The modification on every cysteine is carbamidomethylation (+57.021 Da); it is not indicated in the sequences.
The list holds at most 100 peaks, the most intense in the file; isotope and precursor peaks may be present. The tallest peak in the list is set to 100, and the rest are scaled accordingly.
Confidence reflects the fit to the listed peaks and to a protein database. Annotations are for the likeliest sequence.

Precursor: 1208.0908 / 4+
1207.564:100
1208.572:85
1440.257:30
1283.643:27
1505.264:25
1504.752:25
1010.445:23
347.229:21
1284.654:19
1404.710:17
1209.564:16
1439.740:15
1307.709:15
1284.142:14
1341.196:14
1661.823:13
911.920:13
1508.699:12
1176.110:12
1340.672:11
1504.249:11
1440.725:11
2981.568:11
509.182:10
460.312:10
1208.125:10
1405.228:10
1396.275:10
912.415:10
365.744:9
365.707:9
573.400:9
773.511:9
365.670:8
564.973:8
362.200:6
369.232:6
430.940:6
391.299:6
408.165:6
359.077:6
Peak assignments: 347.229 -> y3 +SIK, 460.312 -> y4 +L, 573.400 -> y5 +L, 773.511 -> y7 +SL, 1307.709 -> y11, 1283.643 -> y21^2, 1439.740 -> y24^2 +AQI, 1504.249 -> y25^2 +E, 509.182 -> b4, 1010.445 -> b8, 1508.699 -> b12, 1284.142 -> y21^2 isotope, 1284.654 -> y21^2 2nd isotope, 1504.752 -> y25^2 isotope, 1505.264 -> y25^2 2nd isotope
Sequences that fit: {"YCGQLQM(ox)IQEQISNLEAQITDVRQEIECQNQEYSLLLSIK": "good, 90%"}
Mods: oxidation on M7 | Precursor mass error: -0.3 ppm | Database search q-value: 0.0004 | Source protein: Keratin, type I cytoskeletal 9 (KRT9, P35527) | Location: 405-444 | Species: Homo sapiens | Measured neutral mass: 4828.334 Da

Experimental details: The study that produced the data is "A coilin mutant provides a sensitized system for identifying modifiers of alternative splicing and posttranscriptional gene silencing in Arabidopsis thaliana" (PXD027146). Sample from Arabidopsis thaliana. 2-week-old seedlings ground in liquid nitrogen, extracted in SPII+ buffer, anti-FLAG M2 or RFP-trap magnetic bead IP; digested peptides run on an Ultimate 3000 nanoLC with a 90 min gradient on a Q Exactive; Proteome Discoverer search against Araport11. Sample conditions: strain: Col-0; material: seedlings; time: 2 weeks old. The proteins had been digested by trypsin. Instrument used: Q Exactive. Fragmentation used: HCD.